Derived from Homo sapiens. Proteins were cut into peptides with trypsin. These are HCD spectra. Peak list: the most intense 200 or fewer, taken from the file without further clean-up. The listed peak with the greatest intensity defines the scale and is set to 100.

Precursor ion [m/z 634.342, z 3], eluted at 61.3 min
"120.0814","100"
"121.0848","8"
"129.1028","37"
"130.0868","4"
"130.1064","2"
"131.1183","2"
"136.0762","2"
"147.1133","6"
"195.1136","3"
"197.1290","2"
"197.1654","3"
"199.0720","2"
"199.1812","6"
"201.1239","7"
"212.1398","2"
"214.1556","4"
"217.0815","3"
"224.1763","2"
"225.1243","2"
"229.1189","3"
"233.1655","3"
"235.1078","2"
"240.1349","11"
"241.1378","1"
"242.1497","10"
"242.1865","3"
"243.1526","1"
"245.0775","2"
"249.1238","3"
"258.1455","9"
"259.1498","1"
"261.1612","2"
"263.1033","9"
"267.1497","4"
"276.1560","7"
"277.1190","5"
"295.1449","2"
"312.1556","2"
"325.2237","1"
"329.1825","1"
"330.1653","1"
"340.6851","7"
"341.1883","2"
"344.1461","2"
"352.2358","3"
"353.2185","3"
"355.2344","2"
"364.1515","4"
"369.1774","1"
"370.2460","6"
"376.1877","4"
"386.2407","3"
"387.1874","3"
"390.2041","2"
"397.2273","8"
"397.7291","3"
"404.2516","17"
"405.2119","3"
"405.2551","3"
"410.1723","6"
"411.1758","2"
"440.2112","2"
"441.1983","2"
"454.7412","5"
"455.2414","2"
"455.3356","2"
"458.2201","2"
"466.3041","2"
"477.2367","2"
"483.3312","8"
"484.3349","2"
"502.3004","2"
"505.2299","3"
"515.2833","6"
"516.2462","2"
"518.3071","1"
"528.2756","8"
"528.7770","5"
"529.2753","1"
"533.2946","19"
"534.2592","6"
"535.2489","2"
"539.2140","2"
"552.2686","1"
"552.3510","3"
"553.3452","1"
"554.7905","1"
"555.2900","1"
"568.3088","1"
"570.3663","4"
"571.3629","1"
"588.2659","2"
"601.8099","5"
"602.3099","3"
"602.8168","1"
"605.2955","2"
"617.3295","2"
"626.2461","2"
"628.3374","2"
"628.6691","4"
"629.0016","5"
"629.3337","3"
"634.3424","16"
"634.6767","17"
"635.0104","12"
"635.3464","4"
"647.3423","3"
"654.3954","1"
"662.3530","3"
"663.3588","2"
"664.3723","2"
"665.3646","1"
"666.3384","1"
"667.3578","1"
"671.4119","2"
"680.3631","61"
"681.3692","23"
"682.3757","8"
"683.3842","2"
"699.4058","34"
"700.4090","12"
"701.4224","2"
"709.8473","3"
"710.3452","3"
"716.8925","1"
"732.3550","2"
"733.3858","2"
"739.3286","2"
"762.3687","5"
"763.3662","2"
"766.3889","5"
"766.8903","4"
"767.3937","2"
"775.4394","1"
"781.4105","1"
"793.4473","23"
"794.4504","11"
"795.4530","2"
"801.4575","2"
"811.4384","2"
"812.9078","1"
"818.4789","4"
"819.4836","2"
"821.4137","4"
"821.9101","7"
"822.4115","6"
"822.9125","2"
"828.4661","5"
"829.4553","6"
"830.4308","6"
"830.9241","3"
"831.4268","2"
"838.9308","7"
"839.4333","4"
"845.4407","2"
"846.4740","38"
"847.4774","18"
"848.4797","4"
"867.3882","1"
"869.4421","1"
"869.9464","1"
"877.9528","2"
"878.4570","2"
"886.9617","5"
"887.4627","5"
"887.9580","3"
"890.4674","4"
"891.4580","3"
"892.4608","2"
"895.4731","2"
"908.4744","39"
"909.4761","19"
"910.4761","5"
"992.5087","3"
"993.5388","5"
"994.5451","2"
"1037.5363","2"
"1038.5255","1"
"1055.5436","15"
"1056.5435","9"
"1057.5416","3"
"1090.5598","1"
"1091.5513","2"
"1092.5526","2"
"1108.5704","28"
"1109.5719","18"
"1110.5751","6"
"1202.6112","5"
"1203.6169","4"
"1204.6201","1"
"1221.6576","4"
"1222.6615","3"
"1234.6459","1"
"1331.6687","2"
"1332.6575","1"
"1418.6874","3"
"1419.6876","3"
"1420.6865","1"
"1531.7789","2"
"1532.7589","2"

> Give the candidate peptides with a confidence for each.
{"KLQLSEFFDIFEKEK": "confident, 99%"}

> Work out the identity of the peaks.
120.08 immonium F, 680.36 y(5), 908.47 y(7), 846.47 b(7), 129.10 y(1)-H2O, 699.41 b(6), 1108.57 b(9), 681.37 y(5) iso1, 793.45 y(6), 909.48 y(7) iso1, 533.29 y(4), 847.48 b(7) iso1, 1109.57 b(9) iso1, 634.68 precursor+++ iso1, 404.25 y(3), 634.34 precursor+++, 1055.54 y(8), 700.41 b(6) iso1, 635.01 precursor+++ iso2, 794.45 y(6) iso1, 242.15 int. LQ, 263.10 int. FD, 1056.54 y(8) iso1, 258.15 y(2)-H2O, 682.38 y(5) iso2, 121.08 immonium F iso1, 483.33 b(4), 397.23 y(6)++, 528.28 y(8)++, 201.12 int. LS, 821.91 y(13)-NH3++, 276.16 y(2), 340.69 y(5)++, 410.17 int. FFD, 534.26 int. FEKE, 829.46 b(7)-NH3, 822.41 y(13)-NH3++ iso1, 1110.58 b(9) iso2, 147.11 y(1), 370.25 b(3), 515.28 y(4)-H2O, 910.48 y(7) iso2, 886.96 y(14)++, 766.39 y(12)++, 887.46 y(14)++ iso1, 454.74 y(7)++, 828.47 b(7)-H2O, 277.12 int. EF, 528.78 y(8)++ iso1, 993.54 b(8), 629.00 precursor-NH3+++ iso1, 601.81 y(9)++, 1202.61 y(9), 1221.66 b(10), 570.37 b(5), 848.48 b(7) iso2, 130.09 y(1)-NH3, 818.48 a(7), 628.67 precursor-NH3+++, 376.19 int. FDI, 766.89 y(12)++ iso1, 890.47 y(7)-H2O, 1203.62 y(9) iso1, 821.41 y(13)-H2O++, 214.16 int. LQ-CO, 635.35 precursor+++ iso3, 364.15 int. SEF, 267.15 y(4)++, 229.12 int. DI, 242.19 b(2), 662.35 y(5)-H2O, 602.31 y(9)++ iso1, 217.08 int. SE, 386.24 y(3)-H2O, 405.21 int. FEK, 233.17 b(4)-H2O++, 629.33 precursor-NH3+++ iso2, 1418.69 y(11), 397.73 y(6)++ iso1, 505.23 int. DIFE, 1057.54 y(8) iso2, 353.22 b(3)-NH3, 1419.69 y(11) iso1, 249.12 int. EF-CO, 1222.66 b(10) iso1, 552.35 b(5)-H2O, 352.24 b(3)-H2O, 387.19 int. EKE, 710.35 y(11)++ iso1, 709.85 y(11)++, 887.96 y(14)++ iso2, 405.26 y(3) iso1, 355.23 int. LQL, 199.07 int. SE-H2O, 822.91 y(13)-NH3++ iso2, 455.24 y(7)++ iso1, 341.19 y(5)++ iso1, 477.24 int. LSEF, 312.16 int. LSE-H2O, 1091.55 b(9)-NH3, 795.45 y(6) iso2, 671.41 a(6), 130.11 y(1)-H2O iso1, 466.30 b(4)-NH3, 261.16 int. IF, 819.48 a(7) iso1, 994.55 b(8) iso1, 1531.78 y(12), 484.33 b(4) iso1, 224.18 b(2)-H2O, 767.39 y(12)++ iso2, 295.14 int. FF, 1037.54 y(8)-H2O, 663.36 y(5)-H2O iso1, 683.38 y(5) iso3, 455.34 a(4), 878.46 b(14)++ iso1, 877.95 b(14)++, 539.21 int. EFFD, 390.20 int. IFE, 628.34 precursor-H2O+++, 411.18 int. FFD iso1, 1092.55 b(9)-NH3 iso1, 235.11 int. FD-CO, 369.18 int. EKE-H2O, 1204.62 y(9) iso2, 554.79 b(9)++, 243.15 int. LQ iso1, 529.28 y(8)++ iso2, 1090.56 b(9)-H2O, 329.18 int. QLS, 602.82 y(9)++ iso2, 1420.69 y(11) iso2, 1038.53 y(8)-NH3, 259.15 y(2)-H2O iso1, 775.44 y(6)-H2O, 330.17 int. LSE, 869.44 b(14)-NH3++, 555.29 b(9)++ iso1, 869.95 b(14)-NH3++ iso1

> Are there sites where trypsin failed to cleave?
2, on the C-terminal side of K1 and K13.

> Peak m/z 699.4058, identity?
The signal at m/z 699.4058 is annotated b(6): the first 6 residues (KLQLSE), charge 1+.

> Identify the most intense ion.
m/z 120.0814 is due to immonium F, that is, the immonium ion of phenylalanine.

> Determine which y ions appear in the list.
y1, y2, y3, y4, y5, y6, y7, y8, y9, y11, y12 and y14.